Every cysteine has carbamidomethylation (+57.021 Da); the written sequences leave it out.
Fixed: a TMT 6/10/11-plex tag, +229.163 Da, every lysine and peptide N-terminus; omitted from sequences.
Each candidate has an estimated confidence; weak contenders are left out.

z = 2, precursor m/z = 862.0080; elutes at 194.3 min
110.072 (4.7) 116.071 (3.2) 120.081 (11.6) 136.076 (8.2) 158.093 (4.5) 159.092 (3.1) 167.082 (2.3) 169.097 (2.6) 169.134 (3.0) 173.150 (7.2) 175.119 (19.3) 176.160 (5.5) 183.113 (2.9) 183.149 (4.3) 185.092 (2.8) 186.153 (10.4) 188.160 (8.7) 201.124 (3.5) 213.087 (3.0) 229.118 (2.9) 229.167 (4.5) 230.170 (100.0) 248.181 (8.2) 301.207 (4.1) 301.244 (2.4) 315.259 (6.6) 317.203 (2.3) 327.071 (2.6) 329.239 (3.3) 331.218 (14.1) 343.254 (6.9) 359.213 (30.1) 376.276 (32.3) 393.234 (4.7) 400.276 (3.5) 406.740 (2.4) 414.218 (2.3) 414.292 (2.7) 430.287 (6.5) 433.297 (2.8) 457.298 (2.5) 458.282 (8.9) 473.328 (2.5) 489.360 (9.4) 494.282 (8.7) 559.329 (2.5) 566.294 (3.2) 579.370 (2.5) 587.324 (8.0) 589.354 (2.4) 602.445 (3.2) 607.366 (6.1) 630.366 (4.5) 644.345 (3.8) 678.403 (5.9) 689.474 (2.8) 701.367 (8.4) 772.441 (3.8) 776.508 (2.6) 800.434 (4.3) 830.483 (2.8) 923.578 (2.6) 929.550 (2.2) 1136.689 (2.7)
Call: EVEGGVFSSLLK
Est. probability: 99%
Neutral mass: 1722.001 Da | Specificity: one end was not made by the enzyme
Fragment ions: y(1) = 376.276, y(2) = 489.360, y(3) = 602.445, y(4) = 689.474, y(5) = 776.508, y(6) = 923.578, y(9) = 1136.689, b(1) = 359.213, b(2) = 458.282, b(3) = 587.324, b(4) = 644.345, b(5) = 701.367, b(6) = 800.434, a(1) = 331.218, a(2) = 430.287, a(3) = 559.329, a(6) = 772.441, imm. F = 120.081, cleaved tag = 230.170

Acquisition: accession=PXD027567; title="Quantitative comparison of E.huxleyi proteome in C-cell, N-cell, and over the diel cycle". Organism: Emiliania huxleyi. Digestion: trypsin. Which instrument and fragmentation? Q Exactive HF and HCD.